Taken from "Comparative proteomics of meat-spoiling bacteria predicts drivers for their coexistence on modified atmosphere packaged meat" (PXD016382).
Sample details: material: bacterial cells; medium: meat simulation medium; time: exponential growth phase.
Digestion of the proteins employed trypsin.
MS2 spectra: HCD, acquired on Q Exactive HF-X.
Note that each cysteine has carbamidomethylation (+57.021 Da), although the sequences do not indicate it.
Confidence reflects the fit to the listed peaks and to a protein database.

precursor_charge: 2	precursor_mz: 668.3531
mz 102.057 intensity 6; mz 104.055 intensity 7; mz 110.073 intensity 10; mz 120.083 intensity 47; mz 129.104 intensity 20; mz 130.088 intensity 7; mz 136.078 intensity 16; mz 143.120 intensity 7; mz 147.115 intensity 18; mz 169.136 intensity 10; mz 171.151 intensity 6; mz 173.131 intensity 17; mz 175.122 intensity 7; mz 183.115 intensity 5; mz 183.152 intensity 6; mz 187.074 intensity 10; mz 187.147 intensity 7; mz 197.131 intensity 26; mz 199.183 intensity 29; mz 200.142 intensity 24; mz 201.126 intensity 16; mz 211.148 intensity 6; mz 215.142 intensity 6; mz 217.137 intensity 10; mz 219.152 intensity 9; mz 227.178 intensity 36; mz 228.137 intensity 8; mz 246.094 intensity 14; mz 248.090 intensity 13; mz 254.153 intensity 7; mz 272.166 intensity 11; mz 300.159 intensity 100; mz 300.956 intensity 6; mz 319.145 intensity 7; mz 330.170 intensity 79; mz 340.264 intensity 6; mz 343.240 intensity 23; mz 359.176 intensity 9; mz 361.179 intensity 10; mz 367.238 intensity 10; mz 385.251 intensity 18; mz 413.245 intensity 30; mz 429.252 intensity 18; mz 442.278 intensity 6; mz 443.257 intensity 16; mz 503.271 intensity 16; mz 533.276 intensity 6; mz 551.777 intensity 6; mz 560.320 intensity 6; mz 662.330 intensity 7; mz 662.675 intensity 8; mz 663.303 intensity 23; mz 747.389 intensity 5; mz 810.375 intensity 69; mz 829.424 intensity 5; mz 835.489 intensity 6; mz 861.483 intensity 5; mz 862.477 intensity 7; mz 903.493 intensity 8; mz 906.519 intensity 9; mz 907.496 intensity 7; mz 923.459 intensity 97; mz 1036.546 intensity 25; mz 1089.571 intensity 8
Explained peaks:
- 147.115: y1
- 343.240: y3
- 503.271: y4
- 663.303: y5
- 810.375: y6
- 923.459: y7
- 1036.546: y8
- 187.074: b2
- 300.159: b3
- 413.245: b4
- 129.104: y1-H2O
- 130.088: y1-NH3
- 272.166: a3
- 385.251: a4
- 169.136: int(PV-CO)
- 197.131: int(PV)
- 199.183: int(LI-CO)
- 227.178: int(LI)
- 340.264: int(LII)
- 120.083: Imm-F
Interpretation: ADLIIFCCPVK
Estimated confidence: near certain
Other possibilities: none found
PTMs: only the fixed ones | Theoretical neutral mass: 1334.6727 Da | Precursor mass error: +14.2 ppm | Intensity explained: 57% | Protein's organism: Carnobacterium maltaromaticum | Order taken from the database: A1-D2, P9-V10